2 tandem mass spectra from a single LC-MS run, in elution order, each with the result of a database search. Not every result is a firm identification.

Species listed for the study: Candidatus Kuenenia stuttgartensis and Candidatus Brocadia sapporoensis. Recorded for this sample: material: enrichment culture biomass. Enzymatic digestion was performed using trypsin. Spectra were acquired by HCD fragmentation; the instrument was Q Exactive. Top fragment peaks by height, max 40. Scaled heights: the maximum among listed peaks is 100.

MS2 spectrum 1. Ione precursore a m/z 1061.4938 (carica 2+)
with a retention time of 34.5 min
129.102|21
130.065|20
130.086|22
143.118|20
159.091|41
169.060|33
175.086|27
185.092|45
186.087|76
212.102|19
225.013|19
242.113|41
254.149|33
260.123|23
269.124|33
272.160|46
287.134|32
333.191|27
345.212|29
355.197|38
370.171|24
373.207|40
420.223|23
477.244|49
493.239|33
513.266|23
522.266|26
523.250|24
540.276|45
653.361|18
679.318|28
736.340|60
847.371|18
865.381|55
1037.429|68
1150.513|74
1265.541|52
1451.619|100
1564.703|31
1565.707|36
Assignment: GQTTGLIWDLGDEGW(+15.99)GSWK - 0.75; other - 0.25
Annotated peaks:
1451.619	y12
186.087	b2
1150.513	y10
1037.429	y9
736.340	y6
865.381	y7
1265.541	y11
477.244	y4
272.160	int TGL
540.276	b6-18
242.113	int TTG-18
159.091	immonium W
373.207	int TTGL
1565.707	y13 iso1
254.149	int TGL-18
269.124	b3-18
169.060	b2-17
287.134	b3
1564.703	y13
679.318	y5
333.191	y2
370.171	b4-18
260.123	int TTG
420.223	y3
130.086	y1-17
129.102	y1-18
653.361	b7-18
847.371	y7-18

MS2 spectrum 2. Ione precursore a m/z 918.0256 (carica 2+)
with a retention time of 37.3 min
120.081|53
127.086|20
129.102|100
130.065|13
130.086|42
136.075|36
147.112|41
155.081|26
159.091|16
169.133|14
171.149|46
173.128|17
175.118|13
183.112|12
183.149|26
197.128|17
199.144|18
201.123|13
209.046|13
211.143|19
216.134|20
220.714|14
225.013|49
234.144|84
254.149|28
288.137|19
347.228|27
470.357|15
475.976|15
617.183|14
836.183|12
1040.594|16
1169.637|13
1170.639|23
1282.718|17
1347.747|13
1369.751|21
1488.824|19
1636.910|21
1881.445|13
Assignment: VVGPLSIETSIGSLLLSK, carrying a sodium ion in place of a proton (+21.982 Da) at an undetermined site - 0.40; other - 0.60
Annotated peaks:
129.102	y1-18
234.144	y2
171.149	a2
130.086	y1-17
147.112	y1
254.149	int VGP
347.228	y3
1369.751	y13
1636.910	y16
216.134	y2-18
1488.824	b15
199.144	b2
1282.718	y12
1169.637	y11